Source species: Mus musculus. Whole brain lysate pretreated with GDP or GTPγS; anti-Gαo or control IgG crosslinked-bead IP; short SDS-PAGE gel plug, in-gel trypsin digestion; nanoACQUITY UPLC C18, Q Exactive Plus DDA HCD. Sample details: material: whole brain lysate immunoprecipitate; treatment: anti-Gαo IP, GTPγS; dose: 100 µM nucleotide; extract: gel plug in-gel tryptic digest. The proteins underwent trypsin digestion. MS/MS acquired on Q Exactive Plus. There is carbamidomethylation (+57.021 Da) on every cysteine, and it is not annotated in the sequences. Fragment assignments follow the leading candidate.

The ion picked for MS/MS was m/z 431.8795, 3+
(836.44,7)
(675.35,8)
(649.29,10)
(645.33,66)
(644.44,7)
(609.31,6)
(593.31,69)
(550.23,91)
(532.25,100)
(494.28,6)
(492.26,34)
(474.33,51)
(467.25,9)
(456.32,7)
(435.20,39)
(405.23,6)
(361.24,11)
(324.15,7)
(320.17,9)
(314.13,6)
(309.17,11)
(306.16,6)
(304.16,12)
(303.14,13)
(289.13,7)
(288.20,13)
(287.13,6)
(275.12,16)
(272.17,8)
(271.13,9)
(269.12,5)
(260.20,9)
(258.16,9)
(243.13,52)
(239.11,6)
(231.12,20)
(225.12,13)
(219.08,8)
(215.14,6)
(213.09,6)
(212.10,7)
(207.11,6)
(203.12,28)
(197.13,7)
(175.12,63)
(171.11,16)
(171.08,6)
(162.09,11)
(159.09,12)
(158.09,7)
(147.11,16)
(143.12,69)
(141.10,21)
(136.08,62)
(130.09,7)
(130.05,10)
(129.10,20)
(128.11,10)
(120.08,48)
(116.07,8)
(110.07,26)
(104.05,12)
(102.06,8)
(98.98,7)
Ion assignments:
* 175.12 = y(1)
* 304.16 = y(2)
* 435.20 = y(3)
* 550.23 = y(4)
* 649.29 = y(5)
* 320.17 = b(2)
* 532.25 = b(4)
* 645.33 = b(5)
* 158.09 = y(1)-NH3
* 287.13 = y(2)-NH3
* 303.14 = b(2)-NH3
* 102.06 = imm E
* 104.05 = imm M
* 136.08 = imm Y
Proposed peptide: YRPDLVDMER (confidence 99%)
Mass error: -1.3 ppm
Bonds covered: 7 of 9
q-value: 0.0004